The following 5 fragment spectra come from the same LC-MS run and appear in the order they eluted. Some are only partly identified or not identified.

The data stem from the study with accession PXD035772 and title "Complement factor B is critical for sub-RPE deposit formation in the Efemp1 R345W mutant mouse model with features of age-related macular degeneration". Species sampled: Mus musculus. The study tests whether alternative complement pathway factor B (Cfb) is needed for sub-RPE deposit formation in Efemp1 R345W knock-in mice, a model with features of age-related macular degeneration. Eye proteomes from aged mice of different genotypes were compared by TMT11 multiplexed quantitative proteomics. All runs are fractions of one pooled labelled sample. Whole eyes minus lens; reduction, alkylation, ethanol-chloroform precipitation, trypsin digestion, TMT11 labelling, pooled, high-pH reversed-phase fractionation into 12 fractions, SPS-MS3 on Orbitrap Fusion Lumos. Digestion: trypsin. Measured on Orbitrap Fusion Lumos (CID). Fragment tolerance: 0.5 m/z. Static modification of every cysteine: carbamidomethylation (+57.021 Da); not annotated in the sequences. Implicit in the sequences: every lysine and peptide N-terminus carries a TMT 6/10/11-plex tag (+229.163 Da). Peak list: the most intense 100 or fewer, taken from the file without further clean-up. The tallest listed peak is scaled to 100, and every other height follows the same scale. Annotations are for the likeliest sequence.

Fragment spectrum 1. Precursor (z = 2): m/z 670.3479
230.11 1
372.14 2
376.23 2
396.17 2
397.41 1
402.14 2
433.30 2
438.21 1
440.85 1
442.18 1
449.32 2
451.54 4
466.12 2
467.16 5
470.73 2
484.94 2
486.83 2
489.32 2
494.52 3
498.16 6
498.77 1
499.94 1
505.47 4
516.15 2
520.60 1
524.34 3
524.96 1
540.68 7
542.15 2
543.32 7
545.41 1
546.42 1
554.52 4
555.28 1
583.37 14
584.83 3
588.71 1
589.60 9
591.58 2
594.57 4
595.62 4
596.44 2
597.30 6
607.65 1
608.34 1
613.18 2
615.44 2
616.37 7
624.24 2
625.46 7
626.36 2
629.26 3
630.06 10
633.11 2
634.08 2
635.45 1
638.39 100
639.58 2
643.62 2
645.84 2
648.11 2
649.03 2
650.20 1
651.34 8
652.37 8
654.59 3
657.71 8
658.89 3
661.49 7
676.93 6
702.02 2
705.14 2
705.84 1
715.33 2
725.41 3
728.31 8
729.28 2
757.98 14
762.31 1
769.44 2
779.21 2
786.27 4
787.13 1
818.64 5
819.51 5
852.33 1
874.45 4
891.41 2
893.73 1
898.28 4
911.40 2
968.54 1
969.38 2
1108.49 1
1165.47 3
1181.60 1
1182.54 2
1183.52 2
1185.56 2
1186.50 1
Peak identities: no ion series assigned
Assignment: unknown

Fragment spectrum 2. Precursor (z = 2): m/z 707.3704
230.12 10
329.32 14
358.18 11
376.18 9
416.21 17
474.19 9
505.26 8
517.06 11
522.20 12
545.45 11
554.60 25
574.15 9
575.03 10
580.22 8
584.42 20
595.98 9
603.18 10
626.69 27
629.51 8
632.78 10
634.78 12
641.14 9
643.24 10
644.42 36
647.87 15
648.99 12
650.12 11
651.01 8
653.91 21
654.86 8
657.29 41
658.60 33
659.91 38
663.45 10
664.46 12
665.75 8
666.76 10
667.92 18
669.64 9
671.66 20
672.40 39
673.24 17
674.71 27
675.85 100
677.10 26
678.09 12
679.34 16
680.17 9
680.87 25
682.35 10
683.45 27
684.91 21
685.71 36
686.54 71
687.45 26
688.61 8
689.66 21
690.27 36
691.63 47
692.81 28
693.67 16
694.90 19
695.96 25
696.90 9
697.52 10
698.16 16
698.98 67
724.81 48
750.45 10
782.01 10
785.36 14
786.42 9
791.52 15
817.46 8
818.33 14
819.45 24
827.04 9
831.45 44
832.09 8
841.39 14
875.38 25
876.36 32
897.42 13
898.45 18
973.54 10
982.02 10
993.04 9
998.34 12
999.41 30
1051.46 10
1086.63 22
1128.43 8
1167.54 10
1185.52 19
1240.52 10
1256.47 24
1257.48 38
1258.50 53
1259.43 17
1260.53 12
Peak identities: 329.32: y3 | 897.42: y9 | 998.34: y10 | 416.21: b2 | 574.15: b4 | 818.33: b6 | 875.38: b7
Assignment: GETGPFGPP(+15.99)GPR
Posterior probability: 0.35

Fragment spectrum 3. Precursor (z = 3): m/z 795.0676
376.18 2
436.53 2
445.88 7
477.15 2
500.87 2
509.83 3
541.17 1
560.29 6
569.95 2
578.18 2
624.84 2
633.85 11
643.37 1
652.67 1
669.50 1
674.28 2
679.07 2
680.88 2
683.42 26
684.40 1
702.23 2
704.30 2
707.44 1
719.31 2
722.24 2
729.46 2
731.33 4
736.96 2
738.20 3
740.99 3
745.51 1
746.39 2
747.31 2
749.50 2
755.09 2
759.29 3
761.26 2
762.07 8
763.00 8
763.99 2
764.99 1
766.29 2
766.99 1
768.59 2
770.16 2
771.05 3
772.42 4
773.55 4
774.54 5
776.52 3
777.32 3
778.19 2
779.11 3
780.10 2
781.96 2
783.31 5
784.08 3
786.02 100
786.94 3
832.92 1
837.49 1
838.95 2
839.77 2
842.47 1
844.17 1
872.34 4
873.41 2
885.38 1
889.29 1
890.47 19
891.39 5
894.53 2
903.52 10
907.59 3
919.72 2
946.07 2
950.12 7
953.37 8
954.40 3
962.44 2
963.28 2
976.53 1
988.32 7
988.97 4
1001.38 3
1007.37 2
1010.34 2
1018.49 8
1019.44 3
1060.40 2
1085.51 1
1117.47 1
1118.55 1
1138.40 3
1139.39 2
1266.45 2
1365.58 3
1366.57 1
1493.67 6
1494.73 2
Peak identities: 376.18: y1 | 890.47: y5 | 1018.49: y6 | 509.83: y6++ | 953.37: b7 | 1138.40: b9 | 633.85: b10++ | 1365.58: b11 | 683.42: b11++ | 1493.67: b12 | 903.52: b15++ | 560.29: y2-H2O | 674.28: b11-H2O++ | 891.39: y5 isotope | 954.40: b7 isotope | 1019.44: y6 isotope | 1139.39: b9 isotope | 1366.57: b11 isotope | 1494.73: b12 isotope
Assignment: SEGDTAYGQQVQPNTW(+15.99)K
Posterior probability: 0.70

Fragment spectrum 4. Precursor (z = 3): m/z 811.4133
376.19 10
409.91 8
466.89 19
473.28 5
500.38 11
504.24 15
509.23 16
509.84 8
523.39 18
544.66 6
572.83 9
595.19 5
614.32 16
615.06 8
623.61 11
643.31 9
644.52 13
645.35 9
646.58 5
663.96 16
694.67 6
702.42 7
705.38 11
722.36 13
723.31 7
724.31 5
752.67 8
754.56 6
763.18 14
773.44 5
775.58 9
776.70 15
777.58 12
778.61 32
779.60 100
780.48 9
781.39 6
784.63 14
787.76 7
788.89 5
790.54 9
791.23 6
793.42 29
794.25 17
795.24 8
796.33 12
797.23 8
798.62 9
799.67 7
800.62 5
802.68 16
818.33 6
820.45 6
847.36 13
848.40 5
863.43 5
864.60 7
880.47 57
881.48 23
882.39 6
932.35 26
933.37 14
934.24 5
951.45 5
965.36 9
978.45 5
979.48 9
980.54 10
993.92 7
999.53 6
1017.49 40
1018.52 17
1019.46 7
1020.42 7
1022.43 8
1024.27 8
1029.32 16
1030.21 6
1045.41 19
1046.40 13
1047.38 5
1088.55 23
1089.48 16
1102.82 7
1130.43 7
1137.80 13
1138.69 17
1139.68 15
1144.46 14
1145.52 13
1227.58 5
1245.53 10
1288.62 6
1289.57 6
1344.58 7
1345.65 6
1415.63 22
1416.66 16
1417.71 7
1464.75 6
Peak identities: 376.19: y1 | 722.36: y3 | 793.42: y4 | 880.47: y5 | 1017.49: y6 | 509.23: y6++ | 1088.55: y7 | 1288.62: y9 | 779.60: y12++ | 1022.43: y18++ | 818.33: b6 | 932.35: b8 | 1045.41: b9 | 523.39: b9++ | 1144.46: b10 | 572.83: b10++ | 1245.53: b11 | 623.61: b11++ | 1344.58: b12 | 1415.63: b13 | 776.70: b14++ | 820.45: b15++ | 705.38: y3-NH3 | 863.43: y5-NH3 | 999.53: y6-H2O | 1227.58: b11-H2O | 614.32: b11-H2O++ | 663.96: b12-H2O++ | 504.24: b3 or y2 | 965.36: y16++ or b17++ | 723.31: y3 isotope | 794.25: y4 isotope | 881.48: y5 isotope | 933.37: b8 isotope | 1018.52: y6 isotope | 1046.40: b9 isotope | 1089.48: y7 isotope | 1289.57: y9 isotope | 1345.65: b12 isotope | 1416.66: b13 isotope
Assignment: CGGPGCGGLVTVAHSAW(+31.99)QK
Posterior probability: 0.90
Mass error: +1.6 ppm | Source protein: Laminin subunit beta-1 (Lamb1, P02469) | Protein positions: 1425-1443 | Residues whose order the peaks leave open: G2-C6, W17-Q18

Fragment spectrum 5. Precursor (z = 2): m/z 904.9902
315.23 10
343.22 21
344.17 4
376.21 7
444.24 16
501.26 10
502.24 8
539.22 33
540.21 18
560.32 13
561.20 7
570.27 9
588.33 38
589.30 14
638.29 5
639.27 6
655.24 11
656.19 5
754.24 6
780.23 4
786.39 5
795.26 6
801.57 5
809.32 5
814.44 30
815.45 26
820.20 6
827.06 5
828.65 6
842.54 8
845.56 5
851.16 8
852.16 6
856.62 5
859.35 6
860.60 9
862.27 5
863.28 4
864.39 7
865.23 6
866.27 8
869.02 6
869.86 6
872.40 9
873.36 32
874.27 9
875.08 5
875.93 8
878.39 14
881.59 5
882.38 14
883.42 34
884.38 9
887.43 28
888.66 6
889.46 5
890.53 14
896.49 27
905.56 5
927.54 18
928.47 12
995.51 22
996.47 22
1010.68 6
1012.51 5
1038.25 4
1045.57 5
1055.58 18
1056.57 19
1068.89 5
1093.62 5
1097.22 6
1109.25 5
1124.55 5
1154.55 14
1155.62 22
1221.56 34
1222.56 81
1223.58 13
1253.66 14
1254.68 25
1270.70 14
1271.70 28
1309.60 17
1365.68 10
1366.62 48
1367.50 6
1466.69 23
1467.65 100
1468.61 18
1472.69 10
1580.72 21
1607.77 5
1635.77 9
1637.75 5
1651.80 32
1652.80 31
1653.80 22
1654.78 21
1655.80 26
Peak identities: 655.24: y4 | 754.24: y5 | 882.38: y6 | 995.51: y7 | 1124.55: y8 | 1221.56: y9 | 1365.68: y11 | 1466.69: y12 | 343.22: b1 | 444.24: b2 | 501.26: b3 | 588.33: b4 | 814.44: b6 | 927.54: b7 | 1055.58: b8 | 1154.55: b9 | 1253.66: b10 | 539.22: y3-NH3 | 638.29: y4-NH3 | 864.39: y6-H2O | 570.27: b4-H2O | 315.23: a1 | 560.32: a4 | 786.39: a6 | 589.30: b4 isotope | 656.19: y4 isotope | 928.47: b7 isotope
Assignment: ITGSPEIQVVW(+31.99)YR
Posterior probability: 0.85
Mass error: -0.7 ppm | Source protein: Titin (Ttn, A2ASS6) | Protein positions: 6335-6347 | Residues whose order the peaks leave open: W11-R13